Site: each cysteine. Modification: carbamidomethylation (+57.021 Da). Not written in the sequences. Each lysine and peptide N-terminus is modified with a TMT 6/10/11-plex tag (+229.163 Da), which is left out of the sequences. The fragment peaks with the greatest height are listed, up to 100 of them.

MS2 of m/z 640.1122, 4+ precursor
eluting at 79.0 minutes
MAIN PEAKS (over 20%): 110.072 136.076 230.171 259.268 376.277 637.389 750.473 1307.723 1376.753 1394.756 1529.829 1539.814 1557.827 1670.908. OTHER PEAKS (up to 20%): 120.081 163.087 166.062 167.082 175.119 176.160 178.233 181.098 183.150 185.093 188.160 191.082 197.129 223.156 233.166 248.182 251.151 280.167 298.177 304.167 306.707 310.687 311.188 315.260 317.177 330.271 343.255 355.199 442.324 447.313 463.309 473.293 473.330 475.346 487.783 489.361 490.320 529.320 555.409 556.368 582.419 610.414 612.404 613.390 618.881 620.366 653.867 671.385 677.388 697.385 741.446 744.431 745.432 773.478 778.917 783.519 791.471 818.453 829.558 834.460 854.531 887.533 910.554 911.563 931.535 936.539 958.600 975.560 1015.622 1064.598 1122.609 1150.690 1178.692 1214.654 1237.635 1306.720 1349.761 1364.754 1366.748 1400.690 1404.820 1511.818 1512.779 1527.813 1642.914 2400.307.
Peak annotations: y1 +K (376.277); y2 +N (490.320); y3 +F (637.389); y4 +L (750.473); y5 +H (887.533); b1 +L (343.255); b3 +KE (829.558); b4 +E (958.600); b5 +G (1015.622); b6 +Y (1178.692); b7 +E (1307.723); b8 +S (1394.756); b9 +Y (1557.827); b10 +L (1670.908); y2-NH3 (473.293); y3-NH3 (620.366); y3-NH3++ (310.687); b8-H2O (1376.753); b9-H2O (1539.814); a1 (315.260); a6 (1150.690); a9 (1529.829); a10 (1642.914); LH-CO internal (223.156); LH internal (251.151); Imm-H (110.072); Imm-F (120.081); Imm-Y (136.076); whole tag (230.171)
Peptide: LKEEGYESYLHLFNK
How sure: firm
Mods: only the fixed ones; Chemical formula: C111[13C]12H188N23[15N]3O32; Calculated monoisotopic mass: 2556.4197 Da; Error: +0.0 ppm; Cleavages seen: 13 of 14; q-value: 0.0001; Precursor neutral mass: 2556.420 Da; Order not shown by the fragments: K2-E3

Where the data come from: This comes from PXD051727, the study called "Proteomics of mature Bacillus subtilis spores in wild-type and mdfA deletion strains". The sample was taken from Bacillus subtilis PY79. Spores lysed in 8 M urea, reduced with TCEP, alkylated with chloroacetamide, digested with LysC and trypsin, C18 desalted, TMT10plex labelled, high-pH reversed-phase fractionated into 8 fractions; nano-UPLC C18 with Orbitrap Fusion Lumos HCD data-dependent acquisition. Experimental condition: strain: PY79; material: mature spores; extract: high pH reversed-phase peptide fraction; fraction: 6. The protease used was trypsin.